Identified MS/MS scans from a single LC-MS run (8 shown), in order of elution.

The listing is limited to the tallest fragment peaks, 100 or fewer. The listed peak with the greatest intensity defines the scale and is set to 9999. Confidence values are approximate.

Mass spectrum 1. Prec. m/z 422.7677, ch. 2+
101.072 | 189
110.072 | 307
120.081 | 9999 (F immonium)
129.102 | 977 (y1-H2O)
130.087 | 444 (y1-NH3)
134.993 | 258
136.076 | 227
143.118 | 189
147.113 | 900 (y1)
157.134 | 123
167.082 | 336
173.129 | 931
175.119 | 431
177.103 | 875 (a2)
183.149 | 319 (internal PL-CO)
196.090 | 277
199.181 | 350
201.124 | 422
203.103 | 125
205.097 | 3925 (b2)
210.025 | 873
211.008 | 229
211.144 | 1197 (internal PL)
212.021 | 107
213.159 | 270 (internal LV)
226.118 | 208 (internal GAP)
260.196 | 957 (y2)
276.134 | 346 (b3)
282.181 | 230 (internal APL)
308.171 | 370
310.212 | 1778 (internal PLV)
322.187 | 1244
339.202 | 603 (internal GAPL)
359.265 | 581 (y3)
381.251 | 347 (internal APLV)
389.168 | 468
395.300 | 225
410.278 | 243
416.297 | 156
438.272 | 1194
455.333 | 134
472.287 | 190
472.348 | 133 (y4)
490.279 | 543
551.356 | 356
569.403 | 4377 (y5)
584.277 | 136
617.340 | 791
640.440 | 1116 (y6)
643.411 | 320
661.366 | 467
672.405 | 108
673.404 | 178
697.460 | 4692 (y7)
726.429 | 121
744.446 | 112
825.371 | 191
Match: FGAPLVIK - 99%

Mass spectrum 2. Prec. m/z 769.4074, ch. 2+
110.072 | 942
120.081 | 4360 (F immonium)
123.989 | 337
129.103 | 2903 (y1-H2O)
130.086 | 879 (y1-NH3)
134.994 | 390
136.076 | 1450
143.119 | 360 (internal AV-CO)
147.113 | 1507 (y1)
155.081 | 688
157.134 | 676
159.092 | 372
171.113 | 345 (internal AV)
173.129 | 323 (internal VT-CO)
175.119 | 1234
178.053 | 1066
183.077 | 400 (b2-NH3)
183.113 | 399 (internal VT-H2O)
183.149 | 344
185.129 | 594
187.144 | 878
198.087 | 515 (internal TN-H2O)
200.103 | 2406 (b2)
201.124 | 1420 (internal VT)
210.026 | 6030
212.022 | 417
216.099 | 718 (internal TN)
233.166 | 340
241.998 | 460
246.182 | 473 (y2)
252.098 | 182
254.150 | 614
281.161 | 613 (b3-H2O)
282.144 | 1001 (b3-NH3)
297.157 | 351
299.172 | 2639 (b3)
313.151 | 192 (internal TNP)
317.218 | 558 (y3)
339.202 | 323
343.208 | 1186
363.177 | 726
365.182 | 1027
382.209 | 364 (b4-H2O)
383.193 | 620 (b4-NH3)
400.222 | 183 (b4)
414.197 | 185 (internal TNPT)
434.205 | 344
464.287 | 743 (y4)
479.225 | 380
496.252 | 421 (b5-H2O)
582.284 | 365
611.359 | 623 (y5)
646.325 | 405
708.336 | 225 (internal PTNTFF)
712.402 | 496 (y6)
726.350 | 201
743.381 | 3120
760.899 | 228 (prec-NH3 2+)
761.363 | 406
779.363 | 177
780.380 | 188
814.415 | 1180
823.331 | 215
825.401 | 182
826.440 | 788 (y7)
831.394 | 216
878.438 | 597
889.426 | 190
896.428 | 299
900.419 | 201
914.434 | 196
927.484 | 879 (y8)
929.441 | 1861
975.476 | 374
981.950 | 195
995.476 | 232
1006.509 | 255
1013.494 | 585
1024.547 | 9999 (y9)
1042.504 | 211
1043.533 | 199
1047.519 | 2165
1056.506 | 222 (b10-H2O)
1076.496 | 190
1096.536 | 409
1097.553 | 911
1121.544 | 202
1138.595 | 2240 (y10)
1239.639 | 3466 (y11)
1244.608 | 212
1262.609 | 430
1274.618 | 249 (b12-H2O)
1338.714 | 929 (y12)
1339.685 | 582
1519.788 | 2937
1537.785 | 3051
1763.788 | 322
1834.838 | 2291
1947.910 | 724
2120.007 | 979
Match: QAVTNPTNTFFAVK - 99%

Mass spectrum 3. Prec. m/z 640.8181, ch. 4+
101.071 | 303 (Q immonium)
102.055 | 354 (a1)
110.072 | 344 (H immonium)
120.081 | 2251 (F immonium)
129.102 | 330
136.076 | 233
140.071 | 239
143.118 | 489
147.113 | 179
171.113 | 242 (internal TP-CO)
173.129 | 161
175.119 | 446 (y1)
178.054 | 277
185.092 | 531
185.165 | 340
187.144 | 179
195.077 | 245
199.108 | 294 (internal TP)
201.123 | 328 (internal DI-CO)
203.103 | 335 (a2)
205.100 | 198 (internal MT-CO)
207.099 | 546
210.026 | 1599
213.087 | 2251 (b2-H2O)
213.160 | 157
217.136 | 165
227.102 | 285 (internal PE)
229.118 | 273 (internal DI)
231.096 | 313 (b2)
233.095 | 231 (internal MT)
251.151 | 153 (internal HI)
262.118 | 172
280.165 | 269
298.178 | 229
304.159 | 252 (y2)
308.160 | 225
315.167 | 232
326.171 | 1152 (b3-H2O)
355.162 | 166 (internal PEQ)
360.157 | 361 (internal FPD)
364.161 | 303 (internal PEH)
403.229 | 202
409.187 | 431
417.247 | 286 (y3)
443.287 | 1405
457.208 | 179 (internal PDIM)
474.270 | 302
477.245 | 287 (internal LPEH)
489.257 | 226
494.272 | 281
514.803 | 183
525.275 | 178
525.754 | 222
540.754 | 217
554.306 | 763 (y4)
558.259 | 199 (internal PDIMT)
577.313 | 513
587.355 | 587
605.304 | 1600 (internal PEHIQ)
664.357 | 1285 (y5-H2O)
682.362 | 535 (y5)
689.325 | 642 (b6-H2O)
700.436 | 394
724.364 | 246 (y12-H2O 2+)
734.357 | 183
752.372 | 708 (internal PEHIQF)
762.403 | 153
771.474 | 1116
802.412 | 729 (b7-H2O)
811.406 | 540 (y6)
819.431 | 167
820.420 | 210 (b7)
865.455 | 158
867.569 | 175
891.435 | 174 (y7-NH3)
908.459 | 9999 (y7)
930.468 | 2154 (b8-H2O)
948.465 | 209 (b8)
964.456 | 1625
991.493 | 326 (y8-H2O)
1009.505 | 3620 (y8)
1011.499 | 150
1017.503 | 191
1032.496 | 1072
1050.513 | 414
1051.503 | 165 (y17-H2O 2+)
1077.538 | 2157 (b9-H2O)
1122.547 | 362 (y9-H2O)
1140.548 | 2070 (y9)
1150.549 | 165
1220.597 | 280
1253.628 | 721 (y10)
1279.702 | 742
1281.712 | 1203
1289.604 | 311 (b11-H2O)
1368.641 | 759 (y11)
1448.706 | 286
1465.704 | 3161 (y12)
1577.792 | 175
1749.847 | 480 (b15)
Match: ETLPEHIQFPDIMTPEQHLER - 99%

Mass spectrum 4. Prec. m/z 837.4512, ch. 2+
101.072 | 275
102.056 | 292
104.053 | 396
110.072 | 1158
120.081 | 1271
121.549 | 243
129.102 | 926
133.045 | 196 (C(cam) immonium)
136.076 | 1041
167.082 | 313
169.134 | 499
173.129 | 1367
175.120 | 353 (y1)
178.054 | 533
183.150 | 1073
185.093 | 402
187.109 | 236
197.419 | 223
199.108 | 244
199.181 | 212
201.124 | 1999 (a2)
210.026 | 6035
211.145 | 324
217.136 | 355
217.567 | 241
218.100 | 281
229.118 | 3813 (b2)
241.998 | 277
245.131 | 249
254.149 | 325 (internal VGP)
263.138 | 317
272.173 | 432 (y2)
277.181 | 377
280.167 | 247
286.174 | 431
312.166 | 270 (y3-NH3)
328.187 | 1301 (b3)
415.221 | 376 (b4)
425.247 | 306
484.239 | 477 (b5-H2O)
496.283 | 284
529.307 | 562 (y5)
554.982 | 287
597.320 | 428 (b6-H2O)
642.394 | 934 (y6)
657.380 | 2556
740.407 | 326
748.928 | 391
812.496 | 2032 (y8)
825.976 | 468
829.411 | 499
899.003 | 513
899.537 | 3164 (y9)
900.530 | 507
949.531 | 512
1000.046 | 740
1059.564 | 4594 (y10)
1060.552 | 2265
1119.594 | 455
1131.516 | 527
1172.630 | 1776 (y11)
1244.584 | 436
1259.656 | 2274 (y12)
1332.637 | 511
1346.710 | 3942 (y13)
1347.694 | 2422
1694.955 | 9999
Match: DLVSSLC[+57.0215]SGLLTVGPR - 99%

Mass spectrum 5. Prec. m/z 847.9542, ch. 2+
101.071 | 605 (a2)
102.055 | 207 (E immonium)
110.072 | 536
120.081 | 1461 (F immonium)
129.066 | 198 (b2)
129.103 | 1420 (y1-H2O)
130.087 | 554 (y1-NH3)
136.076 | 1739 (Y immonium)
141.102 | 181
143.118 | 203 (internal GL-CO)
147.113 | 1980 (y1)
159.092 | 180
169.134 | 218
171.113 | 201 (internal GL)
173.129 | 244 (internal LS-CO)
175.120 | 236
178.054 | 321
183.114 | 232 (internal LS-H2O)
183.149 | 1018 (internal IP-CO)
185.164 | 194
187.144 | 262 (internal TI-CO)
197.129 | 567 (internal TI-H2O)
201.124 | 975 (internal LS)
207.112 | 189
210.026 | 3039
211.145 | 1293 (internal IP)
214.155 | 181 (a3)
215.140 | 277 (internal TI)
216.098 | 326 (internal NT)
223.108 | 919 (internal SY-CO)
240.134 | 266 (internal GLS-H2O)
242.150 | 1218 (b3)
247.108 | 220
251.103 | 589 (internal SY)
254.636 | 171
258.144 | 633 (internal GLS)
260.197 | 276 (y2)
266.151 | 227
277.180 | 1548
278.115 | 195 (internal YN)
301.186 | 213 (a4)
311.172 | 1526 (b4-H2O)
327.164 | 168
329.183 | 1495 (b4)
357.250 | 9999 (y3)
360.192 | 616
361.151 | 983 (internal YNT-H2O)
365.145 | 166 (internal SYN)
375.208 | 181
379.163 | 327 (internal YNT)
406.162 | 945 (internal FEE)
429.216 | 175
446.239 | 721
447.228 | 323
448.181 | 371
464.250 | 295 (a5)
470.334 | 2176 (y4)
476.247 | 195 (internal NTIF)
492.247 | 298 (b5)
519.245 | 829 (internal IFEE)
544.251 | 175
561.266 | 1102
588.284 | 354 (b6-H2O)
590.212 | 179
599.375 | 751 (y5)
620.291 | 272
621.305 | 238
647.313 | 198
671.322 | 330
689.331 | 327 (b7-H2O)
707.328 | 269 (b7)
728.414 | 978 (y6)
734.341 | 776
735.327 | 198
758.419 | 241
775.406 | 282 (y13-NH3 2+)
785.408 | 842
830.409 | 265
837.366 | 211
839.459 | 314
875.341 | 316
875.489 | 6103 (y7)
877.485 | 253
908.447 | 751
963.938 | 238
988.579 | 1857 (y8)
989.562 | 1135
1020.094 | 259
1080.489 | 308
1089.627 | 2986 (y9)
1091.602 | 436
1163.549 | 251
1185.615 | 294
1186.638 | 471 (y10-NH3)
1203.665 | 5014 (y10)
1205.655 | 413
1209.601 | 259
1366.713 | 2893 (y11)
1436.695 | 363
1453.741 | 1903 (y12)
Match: AGLSYNTIFEEIPIK - 99%

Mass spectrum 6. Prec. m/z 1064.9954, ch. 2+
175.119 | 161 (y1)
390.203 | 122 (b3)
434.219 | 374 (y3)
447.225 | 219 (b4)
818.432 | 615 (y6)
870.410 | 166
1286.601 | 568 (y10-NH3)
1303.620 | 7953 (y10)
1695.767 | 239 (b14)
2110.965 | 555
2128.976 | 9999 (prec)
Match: [+42.0106]-SLFGYTDPWSDLRDMQR - 90%

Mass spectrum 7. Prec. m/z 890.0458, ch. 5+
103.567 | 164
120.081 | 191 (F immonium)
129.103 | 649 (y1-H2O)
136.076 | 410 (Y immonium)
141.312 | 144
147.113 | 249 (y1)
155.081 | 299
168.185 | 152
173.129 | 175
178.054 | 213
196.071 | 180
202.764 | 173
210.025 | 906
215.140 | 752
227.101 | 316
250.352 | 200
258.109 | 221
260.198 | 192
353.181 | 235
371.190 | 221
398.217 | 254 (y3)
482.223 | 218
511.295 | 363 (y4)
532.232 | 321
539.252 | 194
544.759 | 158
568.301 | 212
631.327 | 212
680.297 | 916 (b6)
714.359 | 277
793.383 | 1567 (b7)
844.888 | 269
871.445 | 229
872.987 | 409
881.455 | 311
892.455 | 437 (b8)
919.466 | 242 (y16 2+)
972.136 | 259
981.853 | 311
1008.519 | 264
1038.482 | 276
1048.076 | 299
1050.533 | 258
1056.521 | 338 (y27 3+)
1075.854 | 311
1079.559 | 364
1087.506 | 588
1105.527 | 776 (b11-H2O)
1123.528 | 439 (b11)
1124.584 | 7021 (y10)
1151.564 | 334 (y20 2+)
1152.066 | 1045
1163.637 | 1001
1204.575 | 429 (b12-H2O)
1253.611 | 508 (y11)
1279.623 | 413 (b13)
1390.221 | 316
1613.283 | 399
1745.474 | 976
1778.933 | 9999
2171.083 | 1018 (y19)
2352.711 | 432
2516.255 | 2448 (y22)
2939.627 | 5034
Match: IDENHAIVGSSVGPEYYVTIMSFVDKDLLEPGC[+57.0215]SVLLHNK - 90%

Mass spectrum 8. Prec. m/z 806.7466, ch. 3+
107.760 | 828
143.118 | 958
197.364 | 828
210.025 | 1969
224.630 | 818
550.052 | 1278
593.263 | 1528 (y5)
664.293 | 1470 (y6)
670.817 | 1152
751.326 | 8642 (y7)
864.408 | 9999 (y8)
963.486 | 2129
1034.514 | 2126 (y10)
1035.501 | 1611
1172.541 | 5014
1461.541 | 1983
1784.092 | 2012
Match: IKDAVENGVDMIVAVLSAMGEEK - 90%

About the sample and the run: The sample originates from Acanthamoeba castellanii str. Neff. The sample: strain: Neff; material: purified mature cyst walls. Proteins were cut into peptides with trypsin.